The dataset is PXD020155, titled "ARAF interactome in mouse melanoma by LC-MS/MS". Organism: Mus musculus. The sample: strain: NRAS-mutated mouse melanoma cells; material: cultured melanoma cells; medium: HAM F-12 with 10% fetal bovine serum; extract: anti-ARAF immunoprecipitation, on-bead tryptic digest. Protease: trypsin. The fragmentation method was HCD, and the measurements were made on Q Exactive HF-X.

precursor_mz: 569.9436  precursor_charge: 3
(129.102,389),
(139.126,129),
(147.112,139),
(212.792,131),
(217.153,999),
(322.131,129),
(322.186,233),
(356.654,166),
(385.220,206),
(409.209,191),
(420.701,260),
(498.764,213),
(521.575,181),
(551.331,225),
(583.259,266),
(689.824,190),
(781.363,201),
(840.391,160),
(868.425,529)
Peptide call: SDRSHEKPDRSHEK
Confidence: 0.90
PTMs: none
Theoretical neutral mass: 1706.8085 Da
Explained intensity: 47%
Bond coverage: 4 of 13
Taxon: Mus musculus
Order not fixed by the main ion series: S1-H5, P8-E13
Identified fragments:
(129.102,389) y1-H2O,
(139.126,129) n/a,
(147.112,139) y1,
(212.792,131) n/a,
(217.153,999) n/a,
(322.131,129) n/a,
(322.186,233) n/a,
(356.654,166) b6(2+),
(385.220,206) n/a,
(409.209,191) n/a,
(420.701,260) b7(2+),
(498.764,213) y8(2+),
(521.575,181) n/a,
(551.331,225) n/a,
(583.259,266) b5,
(689.824,190) n/a,
(781.363,201) b13(2+),
(840.391,160) b7,
(868.425,529) y7